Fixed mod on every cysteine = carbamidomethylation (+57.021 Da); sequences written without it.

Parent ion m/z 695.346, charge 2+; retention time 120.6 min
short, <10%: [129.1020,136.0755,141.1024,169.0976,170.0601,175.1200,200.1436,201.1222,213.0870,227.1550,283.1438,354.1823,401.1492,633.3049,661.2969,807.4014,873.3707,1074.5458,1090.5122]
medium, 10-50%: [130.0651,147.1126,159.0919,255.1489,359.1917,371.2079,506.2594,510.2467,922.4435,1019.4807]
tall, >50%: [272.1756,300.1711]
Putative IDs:
- WLAPN(+0.98)GMLFPDK	98%
Modified residues: deamidation on N5
Molecular formula: C66H96N14O17S
Calculated monoisotopic mass: 1388.6799 Da
Taxon: Caenorhabditis elegans
Precursor neutral mass: 1388.677 Da
Residues whose order the peaks leave open: W1-L2, G6-L8, P10-D11
Assignments: 129.1020 y1-H2O; 141.1024 int AP-CO; 147.1126 y1; 159.0919 immonium W; 169.0976 int AP; 213.0870 int PN(+0.98); 272.1756 a2; 300.1711 b2; 359.1917 y3; 371.2079 b3; 401.1492 int PN(+0.98)GM; 506.2594 y4; 510.2467 y9(2+); 661.2969 int PN(+0.98)GMLF; 807.4014 y7; 922.4435 y8; 1019.4807 y9; 1090.5122 y10

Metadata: This sample is of Caenorhabditis elegans origin. The sample: material: whole animals, neuronal proteins labelled by TurboID; genotype: pan-neuronal pkc-1(A160E) gain of function; pan-neuronal TurboID; time: young adult; extract: streptavidin-enriched proteins, total peptides. Digestion of the proteins employed trypsin. Tandem mass spectra were obtained on Q Exactive HF by means of HCD fragmentation.